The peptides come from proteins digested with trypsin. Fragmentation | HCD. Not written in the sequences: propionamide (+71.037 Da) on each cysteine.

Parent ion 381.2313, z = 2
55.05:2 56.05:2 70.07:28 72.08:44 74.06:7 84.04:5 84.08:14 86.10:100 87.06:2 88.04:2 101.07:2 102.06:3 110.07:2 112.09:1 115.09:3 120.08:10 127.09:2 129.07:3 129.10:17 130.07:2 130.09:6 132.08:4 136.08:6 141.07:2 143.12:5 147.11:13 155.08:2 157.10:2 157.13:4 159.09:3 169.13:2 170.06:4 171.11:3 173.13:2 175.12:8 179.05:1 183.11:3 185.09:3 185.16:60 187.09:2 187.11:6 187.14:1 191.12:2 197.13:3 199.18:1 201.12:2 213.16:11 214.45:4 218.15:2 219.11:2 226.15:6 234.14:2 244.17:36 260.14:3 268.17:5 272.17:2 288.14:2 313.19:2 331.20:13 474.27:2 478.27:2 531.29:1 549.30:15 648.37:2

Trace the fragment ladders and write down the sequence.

Precursor at m/z 381.2313 and 2+, hence neutral mass 760.448 Da.

y-ion series, C-terminus onward, starting at 19.018 (water plus a proton):
y1 147.11: +128.09 = K
y2 244.17: +97.06 = P
y3 331.20: +87.03 = S
y4 478.27: +147.07 = F
y5 549.30: +71.03 = A
y6 648.37: +99.07 = V
Subtracting the last y ion from MH+: 113.09 = L/I

The peptide that matches is LVAFSPK, with a calculated mass of 760.448 Da. Note that the steps do not separate L from I.

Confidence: 99%
What each peak is:
mz,ion
70.07,P immonium
72.08,V immonium
84.08,K-NH3 immonium
86.10,L/I immonium
120.08,F immonium
129.10,y1-H2O
130.09,y1-NH3
143.12,int(VA-CO)
147.11,y1
157.10,int(SP-CO)
171.11,int(VA)
185.09,int(SP)
185.16,a2
191.12,int(AF-CO)
213.16,b2
219.11,int(AF)
226.15,y2-H2O
244.17,y2
313.19,y3-H2O
331.20,y3
478.27,y4
531.29,y5-H2O
549.30,y5
648.37,y6